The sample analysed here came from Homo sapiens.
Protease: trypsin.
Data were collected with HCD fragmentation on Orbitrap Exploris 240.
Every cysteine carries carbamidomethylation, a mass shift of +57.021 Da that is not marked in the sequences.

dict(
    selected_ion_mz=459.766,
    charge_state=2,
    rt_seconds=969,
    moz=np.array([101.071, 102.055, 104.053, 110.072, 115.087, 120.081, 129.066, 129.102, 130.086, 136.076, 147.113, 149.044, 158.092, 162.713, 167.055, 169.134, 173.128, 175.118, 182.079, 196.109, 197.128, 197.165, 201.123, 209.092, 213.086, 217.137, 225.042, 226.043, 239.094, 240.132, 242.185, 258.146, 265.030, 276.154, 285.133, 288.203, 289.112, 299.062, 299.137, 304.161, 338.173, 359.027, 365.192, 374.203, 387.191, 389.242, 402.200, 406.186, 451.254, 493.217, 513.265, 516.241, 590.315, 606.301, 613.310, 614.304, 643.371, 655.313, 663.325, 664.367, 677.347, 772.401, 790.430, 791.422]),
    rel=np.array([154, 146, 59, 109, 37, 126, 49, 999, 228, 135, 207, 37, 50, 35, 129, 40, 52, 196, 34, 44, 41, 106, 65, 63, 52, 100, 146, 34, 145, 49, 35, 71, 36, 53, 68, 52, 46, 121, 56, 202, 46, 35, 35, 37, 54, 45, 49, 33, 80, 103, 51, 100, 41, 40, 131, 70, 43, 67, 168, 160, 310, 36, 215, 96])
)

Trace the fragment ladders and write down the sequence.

Precursor m/z 459.766, charge 2+, neutral mass 917.517 Da.

y ions in order from the C-terminus, measured from water plus a proton (19.018):
y1 147.113: +128.095 = K
y2 276.154: +129.041 = E
y3 389.242: +113.088 = L/I
y5 590.315: +201.073 = tentatively N + S, order unknown
y6 677.347: +87.032 = S
y7 790.430: +113.083 = L/I
MH+ exceeds the last y ion by 128.09, corresponding to K

The b series is read from the N-terminus and starts from a proton (1.007):
b2 242.185: +241.178 = tentatively K + L/I, order unknown
b(n) 643.371: +401.186 = an open gap
Going from the last b ion to the whole peptide (MH+ minus water): 257.14 = tentatively E + K, or R + T, order unknown

That gives KLS[gap 201.073]LEK; these steps do not settle the rest. I and L are not distinguished.

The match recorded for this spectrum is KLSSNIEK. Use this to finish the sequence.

- SN: calculated 201.075, observed 201.073
Total: 917.518 Da calculated, 917.517 Da from the precursor.

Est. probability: 0.99
What each peak is:
m/z 147.11: y1
m/z 276.15: y2
m/z 389.24: y3
m/z 590.32: y5
m/z 677.35: y6
m/z 790.43: y7
m/z 242.19: b2
m/z 643.37: b6
m/z 129.10: y1-H2O
m/z 130.09: y1-NH3
m/z 258.15: y2-H2O
m/z 513.27: b5-NH3
m/z 451.25: precursor-NH3²⁺
m/z 289.11: int(SSN)
m/z 402.20: int(LSSN)
m/z 102.06: Imm-E